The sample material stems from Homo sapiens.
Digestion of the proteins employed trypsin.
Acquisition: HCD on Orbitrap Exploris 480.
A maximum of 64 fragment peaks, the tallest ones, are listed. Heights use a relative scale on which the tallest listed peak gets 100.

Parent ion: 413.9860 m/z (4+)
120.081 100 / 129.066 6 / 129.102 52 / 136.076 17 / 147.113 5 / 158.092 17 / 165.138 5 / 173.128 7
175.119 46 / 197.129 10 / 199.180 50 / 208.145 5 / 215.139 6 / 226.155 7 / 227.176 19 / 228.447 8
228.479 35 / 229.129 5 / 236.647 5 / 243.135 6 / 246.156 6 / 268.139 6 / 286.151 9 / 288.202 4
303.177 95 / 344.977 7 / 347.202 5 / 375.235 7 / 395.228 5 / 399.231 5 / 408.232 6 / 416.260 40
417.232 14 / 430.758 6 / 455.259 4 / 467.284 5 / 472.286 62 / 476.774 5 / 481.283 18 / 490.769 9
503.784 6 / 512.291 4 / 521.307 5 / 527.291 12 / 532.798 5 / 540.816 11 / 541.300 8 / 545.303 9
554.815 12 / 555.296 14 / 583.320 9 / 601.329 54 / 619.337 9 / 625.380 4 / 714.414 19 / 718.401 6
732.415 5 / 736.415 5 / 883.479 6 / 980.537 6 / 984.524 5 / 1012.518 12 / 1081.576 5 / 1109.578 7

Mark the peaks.
- y1, 175.119
- y2, 246.156
- y3, 303.177
- y4, 416.260
- y5, 545.303
- b2, 226.155
- b8++, 430.758
- b9++, 481.283
- b10++, 554.815
- b11++, 619.337
- y1-NH3, 158.092
- y2-NH3, 229.129
- y3-NH3, 286.151
- y4-NH3, 399.231
- y5-H2O, 527.291
- b2-H2O, 208.145
- int(GA), 129.066
- int(IT-H2O), 197.129
- int(IT), 215.139
- int(EI), 243.135
- immonium F, 120.081

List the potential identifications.
KPPNRPGITFEIGAR
Confidence in the match: 99%
Alternatives: none